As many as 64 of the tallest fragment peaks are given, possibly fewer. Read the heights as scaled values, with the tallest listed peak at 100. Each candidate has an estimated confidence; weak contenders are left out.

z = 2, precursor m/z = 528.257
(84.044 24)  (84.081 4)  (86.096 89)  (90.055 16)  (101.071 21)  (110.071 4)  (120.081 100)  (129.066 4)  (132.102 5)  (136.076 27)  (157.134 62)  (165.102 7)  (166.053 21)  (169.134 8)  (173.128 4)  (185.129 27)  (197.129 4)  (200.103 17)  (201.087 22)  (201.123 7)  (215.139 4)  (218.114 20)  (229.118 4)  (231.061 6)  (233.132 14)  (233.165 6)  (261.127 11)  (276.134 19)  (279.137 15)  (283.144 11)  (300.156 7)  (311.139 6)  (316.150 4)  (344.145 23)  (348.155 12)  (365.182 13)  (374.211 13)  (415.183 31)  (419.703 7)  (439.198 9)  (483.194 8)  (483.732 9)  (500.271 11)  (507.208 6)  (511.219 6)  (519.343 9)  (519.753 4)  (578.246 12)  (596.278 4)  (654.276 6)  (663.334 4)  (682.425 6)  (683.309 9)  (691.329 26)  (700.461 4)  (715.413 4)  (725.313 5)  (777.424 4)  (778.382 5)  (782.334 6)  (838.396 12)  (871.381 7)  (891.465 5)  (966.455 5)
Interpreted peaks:
m/z 90.055: y1 +A
m/z 218.114: y2 +Q
m/z 365.182: y3 +F
m/z 871.381: y7
m/z 185.129: b2 +AI
m/z 300.156: b3 +D
m/z 415.183: b4 +D
m/z 691.329: b6 +IY
m/z 838.396: b7 +F
m/z 966.455: b8 +Q
m/z 200.103: y2-H2O
m/z 201.087: y2-NH3
m/z 348.155: y3-NH3
m/z 511.219: y4-NH3
m/z 157.134: a2
m/z 663.334: a6
m/z 201.123: int(ID-CO)
m/z 229.118: int(ID)
m/z 231.061: int(DD)
m/z 276.134: int(FQ)
m/z 283.144: int(YF-CO)
m/z 311.139: int(YF)
m/z 344.145: int(IDD)
m/z 439.198: int(YFQ)
m/z 507.208: int(DDIY)
m/z 84.044: imm(Q-NH3)
m/z 86.096: imm(L/I)
m/z 101.071: imm(Q)
m/z 120.081: imm(F)
m/z 136.076: imm(Y)
Best candidate: AIDDIYFQA
Match confidence: 0.99
Molecular formula: C49H70N10O16
Theoretical neutral mass: 1054.4971 Da
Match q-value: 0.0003
Taxon: Homo sapiens
Observed mass: 1054.499 Da

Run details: Derived from Homo sapiens. Sample conditions: run type: fraction series; strain: SK-N-MC expressing HLA-A*02:01; material: cells; health: Ewing sarcoma; treatment: interferon gamma; dose: 100 IU/mL; time: 24 h; extract: HLA class I peptides (bb7.2 immunoprecipitation); fraction: 2. Peptides analyzed as is, no protease digest. Spectra were recorded on Orbitrap Fusion using HCD fragmentation.